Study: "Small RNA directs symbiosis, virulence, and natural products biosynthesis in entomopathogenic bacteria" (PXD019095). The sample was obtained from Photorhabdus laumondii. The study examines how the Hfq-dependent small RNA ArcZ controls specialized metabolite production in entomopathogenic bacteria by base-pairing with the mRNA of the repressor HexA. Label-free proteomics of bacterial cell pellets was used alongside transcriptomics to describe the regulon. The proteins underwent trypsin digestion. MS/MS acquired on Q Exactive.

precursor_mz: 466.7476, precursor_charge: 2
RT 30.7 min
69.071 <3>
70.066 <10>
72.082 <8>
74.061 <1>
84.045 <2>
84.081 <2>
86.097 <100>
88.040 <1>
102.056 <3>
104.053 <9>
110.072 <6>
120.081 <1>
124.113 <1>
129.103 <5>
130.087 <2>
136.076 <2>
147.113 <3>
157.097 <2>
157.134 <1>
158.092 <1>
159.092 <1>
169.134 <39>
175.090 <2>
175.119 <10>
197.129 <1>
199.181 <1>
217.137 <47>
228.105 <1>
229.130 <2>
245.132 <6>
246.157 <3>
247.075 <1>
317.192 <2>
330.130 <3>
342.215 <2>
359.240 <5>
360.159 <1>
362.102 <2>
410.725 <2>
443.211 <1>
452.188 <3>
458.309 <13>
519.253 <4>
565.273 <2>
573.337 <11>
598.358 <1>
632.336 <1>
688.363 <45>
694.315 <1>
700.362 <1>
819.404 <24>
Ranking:
1. IMDDVLAR (secure, 99%)
Formula: C39H69N11O13S; Theoretical neutral mass: 931.4797 Da; Precursor mass error: +1.0 ppm; Protein match: mRNA interferase PemK (GPY51_03895, A0A6L9JMS8); Protein's organism: Photorhabdus laumondii; Observed mass: 931.481 Da
Assignments:
86.097 imm. L/I
217.137 a2
688.363 y6
819.404 y7
458.309 y4
573.337 y5
175.119 y1
104.053 imm. M
72.082 imm. V
245.132 b2
359.240 y3
330.130 int(DDV)
246.157 y2
229.130 y2-NH3
362.102 int(MDD)
342.215 y3-NH3
247.075 int(MD)
443.211 int(DDVL)
158.092 y1-NH3
88.040 imm. D
360.159 b3